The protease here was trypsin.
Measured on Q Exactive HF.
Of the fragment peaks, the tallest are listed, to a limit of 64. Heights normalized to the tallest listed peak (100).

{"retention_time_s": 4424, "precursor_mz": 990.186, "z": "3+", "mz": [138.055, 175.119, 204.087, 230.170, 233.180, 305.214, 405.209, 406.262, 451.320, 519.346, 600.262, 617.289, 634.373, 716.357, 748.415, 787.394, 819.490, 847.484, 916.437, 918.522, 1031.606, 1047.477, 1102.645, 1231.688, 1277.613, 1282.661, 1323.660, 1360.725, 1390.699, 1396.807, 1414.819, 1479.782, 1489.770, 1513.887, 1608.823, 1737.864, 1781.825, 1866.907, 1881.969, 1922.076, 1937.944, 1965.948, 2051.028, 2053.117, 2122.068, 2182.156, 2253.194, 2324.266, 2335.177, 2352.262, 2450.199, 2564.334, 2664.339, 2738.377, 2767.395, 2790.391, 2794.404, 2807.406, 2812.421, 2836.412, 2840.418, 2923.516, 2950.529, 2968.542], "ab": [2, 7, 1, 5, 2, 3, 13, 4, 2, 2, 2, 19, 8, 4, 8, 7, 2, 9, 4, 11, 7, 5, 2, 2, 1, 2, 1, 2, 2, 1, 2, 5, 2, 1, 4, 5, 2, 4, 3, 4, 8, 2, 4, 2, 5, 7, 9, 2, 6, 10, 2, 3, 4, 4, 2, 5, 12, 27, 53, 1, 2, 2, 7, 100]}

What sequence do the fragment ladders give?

Precursor: m/z 990.186; charge: 3+; neutral mass: 2967.536 Da.

Stepping through the y ions from the C-terminus, beginning from water plus a proton (19.018):
y1 175.119: +156.101 = R
y3 405.209: +230.090 = a gap that may be E + T, or M + V (this step gives no order)
y5 617.289: +212.080 = a gap that may be D + P (this step gives no order)
y6 716.357: +99.068 = V
y7 787.394: +71.037 = A
y8 916.437: +129.043 = E
y9 1047.477: +131.040 = M
y10 1479.782: +432.305 = K(+304.21)
y11 1608.823: +129.041 = E
y12 1737.864: +129.041 = E
y13 1866.907: +129.043 = E
y14 1937.944: +71.037 = A
y15 2051.028: +113.084 = L/I
y16 2122.068: +71.040 = A
y18 2335.177: +213.109 = a gap that may be G + R, or N + V (this step gives no order)
y19 2450.199: +115.022 = D
How far from the last y ion to MH+? 518.34 = a gap that may be L/I + T, after taking off the terminal +304.21 (this step gives no order)

b series, N-terminal residue first, counted from a proton (1.007):
b1 406.262: +405.255 = T with the terminal +304.21
b2 519.346: +113.084 = L/I
b3 634.373: +115.027 = D
b4 748.415: +114.042 = N
b5 847.484: +99.069 = V
b6 918.522: +71.038 = A
b7 1031.606: +113.084 = L/I
b8 1102.645: +71.039 = A
b9 1231.688: +129.043 = E
b10 1360.725: +129.037 = E
b11 1489.770: +129.045 = E
b12 1922.076: +432.306 = K(+304.21)
b13 2053.117: +131.041 = M
b14 2182.156: +129.039 = E
b15 2253.194: +71.038 = A
b16 2352.262: +99.068 = V
b18 2564.334: +212.072 = a gap that may be D + P (this step gives no order)
End of the b ladder to MH+ - H2O: 386.20 = an open gap

From these steps alone: (tmtpro)-TLDNVALAEEEK(tmtpro)MEAV[212.072][230.090]R. Each L may be isoleucine.

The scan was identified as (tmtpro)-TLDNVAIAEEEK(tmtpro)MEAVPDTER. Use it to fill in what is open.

PD weighs 212.080, for the gap of 212.072.
TE weighs 230.090, for the gap of 230.090.
Whole peptide: calculated 2967.536 Da, measured 2967.536.

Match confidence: 0.99
Interpreted peaks: 175.119 y1, 405.209 y3, 617.289 y5, 716.357 y6, 787.394 y7, 916.437 y8, 1047.477 y9, 1479.782 y10, 1608.823 y11, 1737.864 y12, 1866.907 y13, 1937.944 y14, 2051.028 y15, 2122.068 y16, 2335.177 y18, 2450.199 y19, 406.262 b1, 519.346 b2, 634.373 b3, 748.415 b4, 847.484 b5, 918.522 b6, 1031.606 b7, 1102.645 b8, 1231.688 b9, 1360.725 b10, 1489.770 b11, 1922.076 b12, 2053.117 b13, 2182.156 b14, 2253.194 b15, 2352.262 b16, 2564.334 b18, 600.262 y5-NH3, 819.490 a5, 2324.266 a16, 2968.542 precursor, 305.214 intact tag